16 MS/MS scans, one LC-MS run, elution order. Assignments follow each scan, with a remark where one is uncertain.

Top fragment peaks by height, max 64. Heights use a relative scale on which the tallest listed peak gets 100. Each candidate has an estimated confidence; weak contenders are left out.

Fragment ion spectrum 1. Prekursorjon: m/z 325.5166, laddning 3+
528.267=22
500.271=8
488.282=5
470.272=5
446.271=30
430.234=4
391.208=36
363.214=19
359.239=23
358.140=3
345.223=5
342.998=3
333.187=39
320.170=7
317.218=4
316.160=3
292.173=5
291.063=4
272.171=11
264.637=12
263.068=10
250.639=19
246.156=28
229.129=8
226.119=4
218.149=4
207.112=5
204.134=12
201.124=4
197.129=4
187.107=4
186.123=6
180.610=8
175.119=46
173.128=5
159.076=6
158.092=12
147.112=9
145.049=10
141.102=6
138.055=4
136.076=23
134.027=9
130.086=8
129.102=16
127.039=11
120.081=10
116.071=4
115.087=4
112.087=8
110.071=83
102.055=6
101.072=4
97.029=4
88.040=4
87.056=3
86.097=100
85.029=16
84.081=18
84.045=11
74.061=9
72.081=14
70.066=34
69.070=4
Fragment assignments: 175.12: y(1) +R | 246.16: y(2) +A | 333.19: y(3) +S | 446.27: y(4) +L | 320.17: b(2) +RY | 391.21: b(3) +A | 528.27: b(4) +H | 264.64: b(4)++ | 158.09: y(1)-NH3 | 229.13: y(2)-NH3 | 316.16: y(3)-NH3 | 363.21: a(3) | 500.27: a(4) | 159.08: internal SA | 173.13: internal LS-CO | 201.12: internal LS | 86.10: imm L/I | 110.07: imm H | 112.09: imm R-NH3 | 136.08: imm Y
Peptide: RYAHLSAR at M+1 (0.90)

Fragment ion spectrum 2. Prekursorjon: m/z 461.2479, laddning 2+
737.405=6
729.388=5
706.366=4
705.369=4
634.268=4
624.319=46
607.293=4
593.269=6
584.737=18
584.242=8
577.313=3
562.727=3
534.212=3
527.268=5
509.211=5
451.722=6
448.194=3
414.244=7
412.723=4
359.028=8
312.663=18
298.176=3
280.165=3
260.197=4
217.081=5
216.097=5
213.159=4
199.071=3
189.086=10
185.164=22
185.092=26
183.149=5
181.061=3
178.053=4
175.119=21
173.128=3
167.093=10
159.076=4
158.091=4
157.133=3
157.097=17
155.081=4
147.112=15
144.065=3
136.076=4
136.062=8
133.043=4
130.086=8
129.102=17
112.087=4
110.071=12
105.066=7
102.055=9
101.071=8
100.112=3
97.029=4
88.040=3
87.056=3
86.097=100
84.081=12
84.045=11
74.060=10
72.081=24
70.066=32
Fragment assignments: 175.12: y(1) +R | 527.27: y(4) +SH[+57.0215]A | 624.32: y(5) +P | 312.66: y(5)++ | 737.41: y(6) +L | 185.09: b(2) +SP | 298.18: b(3) +L | 158.09: y(1)-NH3 | 607.29: y(5)-NH3 | 280.17: b(3)-H2O | 157.10: a(2) | 70.07: imm P | 86.10: imm L/I | 110.07: imm H | 112.09: imm R-NH3
Peptide: SPLPSH[+57.0215]AR (0.50)

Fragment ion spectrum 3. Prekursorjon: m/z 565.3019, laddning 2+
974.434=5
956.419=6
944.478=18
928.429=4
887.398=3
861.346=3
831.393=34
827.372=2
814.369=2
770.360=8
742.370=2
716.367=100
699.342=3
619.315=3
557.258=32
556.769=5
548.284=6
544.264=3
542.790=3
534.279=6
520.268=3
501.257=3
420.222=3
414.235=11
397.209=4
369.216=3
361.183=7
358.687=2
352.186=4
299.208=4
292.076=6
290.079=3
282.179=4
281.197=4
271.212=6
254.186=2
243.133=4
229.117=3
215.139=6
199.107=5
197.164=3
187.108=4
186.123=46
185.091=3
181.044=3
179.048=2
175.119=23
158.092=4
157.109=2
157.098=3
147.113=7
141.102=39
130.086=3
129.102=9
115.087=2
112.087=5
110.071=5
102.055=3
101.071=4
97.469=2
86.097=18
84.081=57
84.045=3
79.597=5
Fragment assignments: 175.12: y(1) +R | 420.22: y(4) +SAS | 619.32: y(6) +AQ | 716.37: y(7) +P | 358.69: y(7)++ | 831.39: y(8) +D | 944.48: y(9) +L | 299.21: b(2) +K[+57.0215]L | 414.24: b(3) +D | 157.11: y(1)-H2O | 158.09: y(1)-NH3 | 699.34: y(7)-NH3 | 814.37: y(8)-NH3 | 281.20: b(2)-H2O | 282.18: b(2)-NH3 | 397.21: b(3)-NH3 | 271.21: a(2) | 229.12: internal LD | 84.05: imm Q-NH3 | 86.10: imm L/I | 101.07: imm Q | 112.09: imm R-NH3
Peptide: K[+57.0215]LDPAQSASR (0.50) / [+57.0215]-KLDPAQSASR (0.40)
Localization is not certain.
Species: Mus musculus

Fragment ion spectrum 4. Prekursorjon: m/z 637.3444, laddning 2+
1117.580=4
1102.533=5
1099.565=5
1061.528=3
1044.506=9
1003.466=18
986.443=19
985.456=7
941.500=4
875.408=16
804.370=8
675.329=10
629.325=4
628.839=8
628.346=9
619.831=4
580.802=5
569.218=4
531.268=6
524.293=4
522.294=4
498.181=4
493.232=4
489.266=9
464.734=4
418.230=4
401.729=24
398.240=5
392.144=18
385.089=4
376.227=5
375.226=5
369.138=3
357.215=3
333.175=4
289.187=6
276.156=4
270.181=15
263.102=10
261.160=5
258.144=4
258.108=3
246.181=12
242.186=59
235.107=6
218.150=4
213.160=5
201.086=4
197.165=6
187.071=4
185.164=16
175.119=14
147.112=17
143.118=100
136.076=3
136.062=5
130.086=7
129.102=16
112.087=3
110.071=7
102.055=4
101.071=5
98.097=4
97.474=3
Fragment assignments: 147.11: y(1) +K | 276.16: y(2) +E | 333.18: y(3) +G | 1117.58: y(10) | 941.50: b(8) | 129.10: y(1)-H2O | 130.09: y(1)-NH3 | 258.14: y(2)-H2O | 1099.57: y(10)-H2O | 628.35: precursor-H2O++ | 101.07: imm Q | 102.06: imm E | 112.09: imm R-NH3
Peptide: RVTVLEQN[+0.9840]GEK (0.30) / RVTVLEQ[+0.9840]NGEK (0.10)
Localization is not certain.

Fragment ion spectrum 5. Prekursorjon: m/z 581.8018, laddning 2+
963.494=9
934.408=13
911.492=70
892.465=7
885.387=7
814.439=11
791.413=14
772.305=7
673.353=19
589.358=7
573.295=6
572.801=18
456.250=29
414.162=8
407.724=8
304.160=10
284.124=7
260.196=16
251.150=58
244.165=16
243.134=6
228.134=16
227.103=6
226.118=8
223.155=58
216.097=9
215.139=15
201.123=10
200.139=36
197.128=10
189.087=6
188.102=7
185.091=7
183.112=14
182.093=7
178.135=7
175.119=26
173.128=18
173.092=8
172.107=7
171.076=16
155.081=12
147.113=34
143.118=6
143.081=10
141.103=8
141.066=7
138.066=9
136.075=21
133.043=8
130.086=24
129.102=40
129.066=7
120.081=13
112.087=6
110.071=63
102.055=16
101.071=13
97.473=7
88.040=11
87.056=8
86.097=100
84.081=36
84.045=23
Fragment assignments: 147.11: y(1) +K | 260.20: y(2) +L | 589.36: y(5) +SEL | 791.41: y(7) +SD | 892.47: y(8) +T | 963.49: y(9) +A | 129.10: y(1)-H2O | 130.09: y(1)-NH3 | 182.09: b(2)-H2O | 772.31: b(8)-H2O | 885.39: b(9)-H2O | 101.07: a(1) | 172.11: a(2) | 572.80: precursor-H2O++ | 573.30: precursor-NH3++ | 84.05: imm E-H2O | 84.08: imm K-NH3 | 86.10: imm L/I | 88.04: imm D | 102.06: imm E
Peptide: QAATSDSELLK (0.95)
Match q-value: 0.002
Species: Mus musculus
Specificity: one end was not made by the enzyme

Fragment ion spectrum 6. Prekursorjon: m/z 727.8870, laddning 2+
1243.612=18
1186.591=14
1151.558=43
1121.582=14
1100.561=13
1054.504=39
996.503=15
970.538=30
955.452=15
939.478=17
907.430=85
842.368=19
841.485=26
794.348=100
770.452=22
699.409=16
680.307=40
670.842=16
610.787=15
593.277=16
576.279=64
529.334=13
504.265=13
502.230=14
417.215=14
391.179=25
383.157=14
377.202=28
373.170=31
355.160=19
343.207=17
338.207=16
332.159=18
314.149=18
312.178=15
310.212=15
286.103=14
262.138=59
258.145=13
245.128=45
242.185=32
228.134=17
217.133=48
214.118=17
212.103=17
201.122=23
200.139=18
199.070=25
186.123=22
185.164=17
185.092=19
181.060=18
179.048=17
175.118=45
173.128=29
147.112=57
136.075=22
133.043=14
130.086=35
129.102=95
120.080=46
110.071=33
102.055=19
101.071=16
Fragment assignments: 147.11: y(1) +K | 529.33: y(5) | 939.48: y(9) | 417.22: b(3) +[+57.0215]-VIM[+15.9949] | 130.09: y(1)-NH3 | 200.14: y(2)-H2O | 201.12: y(2)-NH3 | 129.10: a(1) | 242.19: a(2) | 110.07: imm H
Peptide: [+57.0215]-VIM[+15.9949]VTGDHPITAK (0.35)

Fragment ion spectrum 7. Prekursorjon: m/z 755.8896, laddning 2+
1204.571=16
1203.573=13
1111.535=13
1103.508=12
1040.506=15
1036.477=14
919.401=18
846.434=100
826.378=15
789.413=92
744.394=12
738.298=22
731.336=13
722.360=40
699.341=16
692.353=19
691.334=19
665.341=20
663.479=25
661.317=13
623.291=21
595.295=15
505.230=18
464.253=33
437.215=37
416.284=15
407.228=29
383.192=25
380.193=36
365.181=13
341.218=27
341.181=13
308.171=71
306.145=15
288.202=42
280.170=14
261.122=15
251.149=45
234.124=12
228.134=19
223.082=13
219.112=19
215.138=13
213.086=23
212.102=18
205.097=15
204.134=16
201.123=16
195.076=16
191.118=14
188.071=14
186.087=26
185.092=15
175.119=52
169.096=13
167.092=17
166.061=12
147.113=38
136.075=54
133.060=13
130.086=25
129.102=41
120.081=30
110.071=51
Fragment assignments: 147.11: y(1) +K | 407.23: y(3) +PY | 692.35: y(6) +PST | 789.41: y(7) +P | 699.34: y(11)++ | 251.15: b(2) +IH | 437.22: b(3) +E[+57.0215] | 623.29: b(4) +W | 722.36: b(5) +V | 129.10: y(1)-H2O | 130.09: y(1)-NH3 | 595.30: a(4) | 383.19: internal PPST | 110.07: imm H | 136.08: imm Y
Peptide: IHE[+57.0215]WVPPSTPYK (0.35) / IH[+57.0215]EWVPPSTPYK (0.25)
Localization is not certain.

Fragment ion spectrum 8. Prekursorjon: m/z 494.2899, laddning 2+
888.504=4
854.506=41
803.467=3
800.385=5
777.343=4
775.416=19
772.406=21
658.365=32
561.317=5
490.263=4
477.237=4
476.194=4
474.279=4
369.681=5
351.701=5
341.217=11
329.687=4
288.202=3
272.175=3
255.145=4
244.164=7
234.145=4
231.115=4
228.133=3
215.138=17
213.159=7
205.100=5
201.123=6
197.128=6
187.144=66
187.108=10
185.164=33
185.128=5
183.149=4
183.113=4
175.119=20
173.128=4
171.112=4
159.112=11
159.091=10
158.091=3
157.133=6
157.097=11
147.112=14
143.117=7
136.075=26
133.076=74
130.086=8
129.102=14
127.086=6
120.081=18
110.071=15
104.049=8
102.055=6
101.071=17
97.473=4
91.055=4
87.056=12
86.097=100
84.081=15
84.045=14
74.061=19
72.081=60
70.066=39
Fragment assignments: 147.11: y(1) +K | 775.42: y(7) | 888.50: y(8) +L | 213.16: b(2) +VL | 129.10: y(1)-H2O | 130.09: y(1)-NH3 | 185.16: a(2) | 72.08: imm V | 74.06: imm T | 84.08: imm K-NH3 | 86.10: imm L/I
Peptide: VLGLQ[+0.9840]DTIK (0.30)

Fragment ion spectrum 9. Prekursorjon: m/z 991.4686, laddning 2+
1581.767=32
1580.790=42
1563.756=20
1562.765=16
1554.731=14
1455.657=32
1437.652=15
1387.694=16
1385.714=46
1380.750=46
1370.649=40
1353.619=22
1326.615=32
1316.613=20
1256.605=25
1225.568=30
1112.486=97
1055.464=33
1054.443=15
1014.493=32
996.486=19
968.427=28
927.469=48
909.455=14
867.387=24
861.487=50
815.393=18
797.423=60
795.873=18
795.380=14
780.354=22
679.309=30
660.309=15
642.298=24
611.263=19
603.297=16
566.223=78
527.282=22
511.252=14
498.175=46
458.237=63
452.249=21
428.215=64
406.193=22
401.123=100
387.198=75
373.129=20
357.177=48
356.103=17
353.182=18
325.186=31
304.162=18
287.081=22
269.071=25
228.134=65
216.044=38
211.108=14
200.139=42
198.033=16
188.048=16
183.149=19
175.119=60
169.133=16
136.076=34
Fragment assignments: 406.19: y(3) +SD[+57.0215]K | 566.22: y(4) +C[+57.0215] | 679.31: y(5) +I | 780.35: y(6) +T | 867.39: y(7) +S | 968.43: y(8) +T | 1055.46: y(9) +S | 1112.49: y(10) +G | 1225.57: y(11) +L | 1326.62: y(12) +T | 1455.66: y(13) +E | 1554.73: y(14) +V | 228.13: b(2) +NL | 357.18: b(3) +E | 428.22: b(4) +A | 527.28: b(5) +V | 927.47: b(9) | 1437.65: y(13)-H2O | 211.11: b(2)-NH3 | 909.46: b(9)-H2O | 996.49: b(10)-H2O | 200.14: a(2)
Peptide: NLEAVETLGSTSTIC[+57.0215]SD[+57.0215]K (0.65) / NLEAVETLGSTSTIC[+57.0215]SDK[+57.0215] (0.10)
Localization is not certain.

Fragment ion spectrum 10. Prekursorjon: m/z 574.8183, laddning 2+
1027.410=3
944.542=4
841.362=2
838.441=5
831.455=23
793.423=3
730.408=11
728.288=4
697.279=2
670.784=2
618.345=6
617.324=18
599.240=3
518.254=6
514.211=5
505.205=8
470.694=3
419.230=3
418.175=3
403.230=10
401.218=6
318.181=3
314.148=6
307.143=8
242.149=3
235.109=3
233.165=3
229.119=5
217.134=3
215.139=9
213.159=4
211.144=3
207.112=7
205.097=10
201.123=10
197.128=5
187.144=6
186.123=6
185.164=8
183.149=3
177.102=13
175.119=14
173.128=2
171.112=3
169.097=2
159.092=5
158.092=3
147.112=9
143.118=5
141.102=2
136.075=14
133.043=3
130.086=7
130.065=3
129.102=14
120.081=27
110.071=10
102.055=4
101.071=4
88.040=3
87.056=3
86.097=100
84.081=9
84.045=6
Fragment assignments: 175.12: y(1) +R | 403.23: y(3) +VQ[+0.9840] | 518.25: y(4) +D | 617.32: y(5) +V | 730.41: y(6) +I | 831.46: y(7) +T | 944.54: y(8) +I | 205.10: b(2) +GF | 318.18: b(3) +I | 419.23: b(4) +T | 158.09: y(1)-NH3 | 401.22: b(4)-H2O | 177.10: a(2) | 185.16: internal IV-CO | 187.14: internal IT-CO | 197.13: internal IT-H2O | 201.12: internal VQ[+0.9840]-CO | 213.16: internal IV | 215.14: internal IT | 229.12: internal VQ[+0.9840] | 86.10: imm L/I | 88.04: imm D | 120.08: imm F
Peptide: GFITIVDVQ[+0.9840]R (0.98)
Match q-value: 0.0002
Species: Mus musculus

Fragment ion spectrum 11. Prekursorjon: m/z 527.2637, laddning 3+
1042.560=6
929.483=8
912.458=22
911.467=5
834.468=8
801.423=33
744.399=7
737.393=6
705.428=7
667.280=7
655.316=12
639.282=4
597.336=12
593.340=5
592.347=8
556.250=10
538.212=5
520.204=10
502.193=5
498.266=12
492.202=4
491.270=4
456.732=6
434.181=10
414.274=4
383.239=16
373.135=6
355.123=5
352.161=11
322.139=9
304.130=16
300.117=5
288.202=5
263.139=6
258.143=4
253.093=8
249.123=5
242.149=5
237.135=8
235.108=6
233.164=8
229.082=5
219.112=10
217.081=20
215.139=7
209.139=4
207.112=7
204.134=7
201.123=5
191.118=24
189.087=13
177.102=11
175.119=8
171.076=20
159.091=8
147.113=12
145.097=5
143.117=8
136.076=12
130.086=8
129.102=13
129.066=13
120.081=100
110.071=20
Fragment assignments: 147.11: y(1) +K | 383.24: y(3) +HV | 498.27: y(4) +D | 597.34: y(5) +V | 744.40: y(6) +F | 801.42: y(7) +G | 929.48: y(8) +Q | 1042.56: y(9) +I | 217.08: b(2) +TN[+0.9840] | 538.21: b(5) +SSF | 129.10: y(1)-H2O | 130.09: y(1)-NH3 | 911.47: y(8)-H2O | 912.46: y(8)-NH3 | 456.73: y(8)-NH3++ | 373.14: b(4)-H2O | 520.20: b(5)-H2O | 189.09: a(2) | 207.11: internal SF-CO | 209.14: internal HV-CO | 235.11: internal SF | 237.14: internal HV | 242.15: internal IQ | 253.09: internal DH | 304.13: internal SSF-H2O | 322.14: internal SSF | 352.16: internal VDH | 110.07: imm H | 120.08: imm F
Peptide: TN[+0.9840]SSFIQGFVDHVK (0.90)
Species: Mus musculus

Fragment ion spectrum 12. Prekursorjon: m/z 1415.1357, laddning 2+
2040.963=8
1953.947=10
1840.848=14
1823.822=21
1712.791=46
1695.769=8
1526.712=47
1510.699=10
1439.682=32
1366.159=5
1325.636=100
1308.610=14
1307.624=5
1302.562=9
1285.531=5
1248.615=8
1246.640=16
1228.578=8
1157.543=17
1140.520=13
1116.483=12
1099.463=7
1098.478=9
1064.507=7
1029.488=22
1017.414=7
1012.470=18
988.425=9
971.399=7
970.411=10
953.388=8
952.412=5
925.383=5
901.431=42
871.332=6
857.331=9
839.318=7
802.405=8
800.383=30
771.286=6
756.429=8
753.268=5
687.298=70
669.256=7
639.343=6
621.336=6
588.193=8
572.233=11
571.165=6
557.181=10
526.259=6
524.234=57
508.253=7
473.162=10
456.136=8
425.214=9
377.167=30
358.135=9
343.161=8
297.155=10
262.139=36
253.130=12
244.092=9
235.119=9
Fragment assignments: 262.14: y(2) +DK | 377.17: y(3) +D | 524.23: y(4) +F | 687.30: y(5) +Y | 800.38: y(6) +L | 901.43: y(7) +T | 1029.49: y(8) +Q | 1157.54: y(9) +Q | 1228.58: y(10) +A | 1325.64: y(11) +P | 1439.68: y(12) +N | 1526.71: y(13) +S | 1712.79: y(14) +W | 1840.85: y(15) +Q | 1953.95: y(16) +L | 2040.96: y(17) +S | 343.16: b(3) +VDQ | 572.23: b(5) +ND | 988.43: b(9) | 1116.48: b(10) +Q | 1302.56: b(11) +W | 1012.47: y(8)-NH3 | 1140.52: y(9)-NH3 | 1307.62: y(11)-H2O | 1308.61: y(11)-NH3 | 1695.77: y(14)-NH3 | 1823.82: y(15)-NH3 | 771.29: b(7)-NH3 | 857.33: b(8)-H2O | 970.41: b(9)-H2O | 971.40: b(9)-NH3 | 1098.48: b(10)-H2O | 1099.46: b(10)-NH3 | 1285.53: b(11)-NH3 | 244.09: internal DQ | 297.16: internal PAQ | 358.14: internal DQN | 425.21: internal PAQQ | 473.16: internal DQND | 526.26: internal PAQQT | 639.34: internal PAQQTL
Peptide: VDQNDN[+0.9840]TSLQWSNPAQQTLYFDDK at M+1 (0.80) / VDQN[+0.9840]DNTSLQWSNPAQQTLYFDDK at M+1 (0.10)
Species: Mus musculus

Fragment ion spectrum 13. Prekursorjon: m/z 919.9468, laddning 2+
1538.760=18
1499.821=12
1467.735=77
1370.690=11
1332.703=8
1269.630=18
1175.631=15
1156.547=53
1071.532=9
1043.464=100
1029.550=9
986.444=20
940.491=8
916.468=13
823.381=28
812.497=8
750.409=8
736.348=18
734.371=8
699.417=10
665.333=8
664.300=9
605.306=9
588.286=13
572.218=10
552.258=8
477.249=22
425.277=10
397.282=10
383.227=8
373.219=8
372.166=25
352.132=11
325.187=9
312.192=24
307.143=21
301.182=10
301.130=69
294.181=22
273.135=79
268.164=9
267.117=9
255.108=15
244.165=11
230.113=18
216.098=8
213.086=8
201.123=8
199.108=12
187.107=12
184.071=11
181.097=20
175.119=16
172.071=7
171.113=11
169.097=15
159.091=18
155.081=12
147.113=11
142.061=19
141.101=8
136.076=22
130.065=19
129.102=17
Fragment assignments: 147.11: y(1) +K | 307.14: y(2) +C[+57.0215] | 477.25: y(4) +GL | 605.31: y(5) +Q | 736.35: y(6) +M | 823.38: y(7) +S | 986.44: y(8) +Y | 1043.46: y(9) +G | 1156.55: y(10) +I | 1269.63: y(11) +L | 1370.69: y(12) +T | 1467.74: y(13) +P | 734.37: y(13)++ | 1538.76: y(14) +A | 301.13: b(2) +[+57.0215]-GW | 372.17: b(3) +A | 129.10: y(1)-H2O | 588.29: y(5)-NH3 | 552.26: b(5)-H2O | 273.14: a(2) | 141.10: internal AP-CO | 169.10: internal AP | 171.11: internal IG | 181.10: internal PT-H2O | 199.11: internal PT | 294.18: internal PTL-H2O | 312.19: internal PTL | 383.23: internal APTL | 425.28: internal PTLI | 136.08: imm Y | 159.09: imm W
Peptide: [+57.0215]-GWAPTLIGYSMQGLC[+57.0215]K (0.65)

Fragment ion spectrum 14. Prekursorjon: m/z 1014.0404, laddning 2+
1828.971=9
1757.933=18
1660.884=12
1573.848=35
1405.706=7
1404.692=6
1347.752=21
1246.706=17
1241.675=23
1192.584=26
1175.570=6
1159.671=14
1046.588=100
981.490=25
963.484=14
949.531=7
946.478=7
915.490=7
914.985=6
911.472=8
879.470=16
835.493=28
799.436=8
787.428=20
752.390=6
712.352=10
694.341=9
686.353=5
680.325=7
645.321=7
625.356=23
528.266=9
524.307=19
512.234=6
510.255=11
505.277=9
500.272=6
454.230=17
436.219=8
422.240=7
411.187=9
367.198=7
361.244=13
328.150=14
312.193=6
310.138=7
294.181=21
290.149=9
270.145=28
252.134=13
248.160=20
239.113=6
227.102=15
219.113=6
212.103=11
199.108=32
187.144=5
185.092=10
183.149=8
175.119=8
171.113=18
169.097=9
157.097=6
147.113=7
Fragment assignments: 147.11: y(1) +K | 248.16: y(2) +T | 361.24: y(3) +L | 524.31: y(4) +Y | 625.36: y(5) +T | 835.49: y(7) +PI | 949.53: y(8) +N | 1046.59: y(9) +P | 1159.67: y(10) +L | 1246.71: y(11) +S | 1347.75: y(12) +T | 1573.85: y(14) +PQ[+0.9840] | 787.43: y(14)++ | 1660.88: y(15) +S | 1757.93: y(16) +P | 879.47: y(16)++ | 1828.97: y(17) +A | 914.99: y(17)++ | 199.11: b(2) +TP | 270.15: b(3) +A | 367.20: b(4) +P | 454.23: b(5) +S | 680.33: b(7) +PQ[+0.9840] | 981.49: b(10) +TSL | 1192.58: b(12) +PN | 252.13: b(3)-H2O | 436.22: b(5)-H2O | 963.48: b(10)-H2O | 171.11: a(2) | 157.10: internal PS-CO | 169.10: internal PA | 185.09: internal PS | 212.10: internal PN | 227.10: internal PQ[+0.9840] | 294.18: internal PIT-H2O | 310.14: internal PQ[+0.9840]T-H2O | 312.19: internal PIT | 328.15: internal PQ[+0.9840]T | 411.19: internal PSPQ[+0.9840] | 422.24: internal LPNP | 512.23: internal PSPQ[+0.9840]T | 528.27: internal PQ[+0.9840]TSL | 686.35: internal PNPITY | 915.49: y(17)++ isotope
Peptide: TPAPSPQ[+0.9840]TSLPNPITYLTK (0.95)
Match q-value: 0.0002
Species: Mus musculus

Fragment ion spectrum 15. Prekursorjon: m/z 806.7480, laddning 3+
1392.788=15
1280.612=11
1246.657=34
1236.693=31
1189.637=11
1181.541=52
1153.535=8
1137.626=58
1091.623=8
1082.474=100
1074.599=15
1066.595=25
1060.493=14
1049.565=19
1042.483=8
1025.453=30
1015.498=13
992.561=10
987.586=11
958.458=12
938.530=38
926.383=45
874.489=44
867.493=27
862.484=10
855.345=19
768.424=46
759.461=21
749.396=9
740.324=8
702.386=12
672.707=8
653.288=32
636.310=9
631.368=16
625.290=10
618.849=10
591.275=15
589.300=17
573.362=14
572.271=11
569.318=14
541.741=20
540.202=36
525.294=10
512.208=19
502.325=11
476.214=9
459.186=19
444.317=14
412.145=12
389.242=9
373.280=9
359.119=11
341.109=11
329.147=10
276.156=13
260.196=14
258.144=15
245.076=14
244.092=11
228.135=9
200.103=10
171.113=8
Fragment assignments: 276.16: y(2) +EK | 389.24: y(3) +L | 502.33: y(4) +L | 631.37: y(5) +E | 768.42: y(6) +H | 867.49: y(7) +V | 938.53: y(8) +A | 1066.60: y(9) +Q | 1137.63: y(10) +A | 569.32: y(10)++ | 1236.69: y(11) +V | 618.85: y(11)++ | 1392.79: y(13) +GV | 245.08: b(2) +N[+0.9840]E | 540.20: b(5) +SAH | 653.29: b(6) +I | 740.32: b(7) +S | 855.35: b(8) +D | 926.38: b(9) +A | 1025.45: b(10) +V | 1082.47: b(11) +G | 541.74: b(11)++ | 1181.54: b(12) +V | 591.28: b(12)++ | 1280.61: b(13) +V | 958.46: b(19)++ | 258.14: y(2)-H2O | 1049.57: y(9)-NH3 | 512.21: a(5) | 625.29: a(6) | 171.11: internal AV | 200.10: internal AQ | 228.14: internal AVG
Peptide: N[+0.9840]ESAHISDAVGVVAQAVHELLEK at M+1 (0.90)
Species: Mus musculus

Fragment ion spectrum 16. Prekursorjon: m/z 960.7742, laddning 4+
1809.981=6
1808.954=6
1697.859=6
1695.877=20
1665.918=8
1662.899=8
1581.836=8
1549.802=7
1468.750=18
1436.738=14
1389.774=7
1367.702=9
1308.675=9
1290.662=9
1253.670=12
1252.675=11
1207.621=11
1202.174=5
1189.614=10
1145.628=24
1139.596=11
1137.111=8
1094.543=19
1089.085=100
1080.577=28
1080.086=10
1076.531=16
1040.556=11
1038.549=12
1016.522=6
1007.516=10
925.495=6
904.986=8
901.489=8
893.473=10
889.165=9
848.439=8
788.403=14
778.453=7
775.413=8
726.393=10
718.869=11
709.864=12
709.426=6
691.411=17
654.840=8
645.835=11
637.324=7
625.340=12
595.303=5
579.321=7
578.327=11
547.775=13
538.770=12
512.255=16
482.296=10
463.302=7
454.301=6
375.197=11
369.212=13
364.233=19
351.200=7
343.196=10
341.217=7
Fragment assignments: 375.20: y(3) +NNK | 512.26: y(4) +H | 625.34: y(5) +L | 788.40: y(6) +Y | 901.49: y(7) +L | 1038.55: y(8) +H | 1139.60: y(9) +T | 1252.68: y(10) +L | 1367.70: y(11) +N[+0.9840] | 1468.75: y(12) +T | 1581.84: y(13) +L | 1695.88: y(14) +N | 848.44: y(14)++ | 1808.95: y(15) +I | 904.99: y(15)++ | 1040.56: y(18)++ +GTL | 1089.09: y(19)++ +P | 726.39: y(19)+++ | 1145.63: y(20)++ +L | 1202.17: y(21)++ +I | 364.23: b(3) +LHI | 463.30: b(4) +V | 578.33: b(5) +D | 691.41: b(6) +L | 1080.09: y(19)-H2O++ | 1080.58: y(19)-NH3++ | 1137.11: y(20)-NH3++ | 1076.53: b(10)-NH3 | 538.77: b(10)-NH3++ | 1189.61: b(11)-NH3 | 1290.66: b(12)-NH3 | 645.84: b(12)-NH3++ | 709.86: b(13)-NH3++ | 341.22: internal LIN | 343.20: internal LTQ | 369.21: internal LPGT | 454.30: internal LINL | 482.30: internal PGTLI | 1253.67: y(10) isotope
Peptide: LHIVDLSNNSLTQILPGTLINLTN[+0.9840]LTHLYLHNNK at M+2 (0.70) / LHIVDLSN[+0.9840]NSLTQILPGTLINLTNLTHLYLHNNK at M+2 (0.20)
Species: Mus musculus

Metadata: Sample from Mus musculus. Sample conditions: genotype: wild type. The digesting enzyme was trypsin. Peptides were fragmented with HCD and the spectra were recorded on Q Exactive Plus.